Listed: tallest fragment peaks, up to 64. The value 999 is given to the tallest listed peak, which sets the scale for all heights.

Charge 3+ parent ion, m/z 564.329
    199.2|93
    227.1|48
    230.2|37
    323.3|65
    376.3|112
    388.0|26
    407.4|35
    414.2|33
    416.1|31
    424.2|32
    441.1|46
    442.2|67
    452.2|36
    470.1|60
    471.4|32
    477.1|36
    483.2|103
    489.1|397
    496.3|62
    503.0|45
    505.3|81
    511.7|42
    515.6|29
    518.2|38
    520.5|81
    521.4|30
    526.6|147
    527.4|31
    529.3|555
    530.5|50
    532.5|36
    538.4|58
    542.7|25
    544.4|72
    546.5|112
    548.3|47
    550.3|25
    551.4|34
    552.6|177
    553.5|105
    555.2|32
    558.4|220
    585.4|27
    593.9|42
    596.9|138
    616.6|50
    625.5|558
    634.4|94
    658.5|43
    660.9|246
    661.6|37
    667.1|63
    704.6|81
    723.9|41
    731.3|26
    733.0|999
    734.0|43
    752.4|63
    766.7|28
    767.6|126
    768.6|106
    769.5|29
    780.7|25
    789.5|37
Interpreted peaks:
m/z 376.3: y1
m/z 505.3: y2
m/z 634.4: y3
m/z 596.9: y6 2+
m/z 625.5: y7 2+
m/z 660.9: y8 2+
m/z 704.6: y9 2+
m/z 733.0: y10 2+
m/z 489.1: y10 3+
m/z 526.6: y11 3+
m/z 227.1: b2
m/z 442.2: b5
m/z 529.3: b9 2+
m/z 520.5: b9-H2O 2+
m/z 199.2: a2
m/z 558.4: prec-H2O 3+
Suggested sequence: LLGSAGSNK(tmt)EEK(tmt)
Est. probability: 99%
Molecular formula: C67[13C]8H129N17[15N]2O24; Bonds covered: 9 of 11; Source protein: Ribosome quality control complex subunit NEMF (NEMF, O60524); Location: 897-908; Taxon: Homo sapiens; Order taken from the database: S7-K9

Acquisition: Organism of origin: Homo sapiens. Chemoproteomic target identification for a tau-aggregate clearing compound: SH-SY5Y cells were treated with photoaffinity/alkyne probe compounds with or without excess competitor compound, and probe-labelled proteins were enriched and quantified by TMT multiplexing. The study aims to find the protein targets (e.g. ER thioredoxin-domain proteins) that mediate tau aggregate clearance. The sample: strain: SH-SY5Y; material: cell lysate; extract: streptavidin enrichment of probe-labelled proteins. Cleaved with trypsin. Peptides were fragmented with CID and the spectra were recorded on Orbitrap Fusion Lumos. Expect fragment mass errors of up to 0.5 m/z.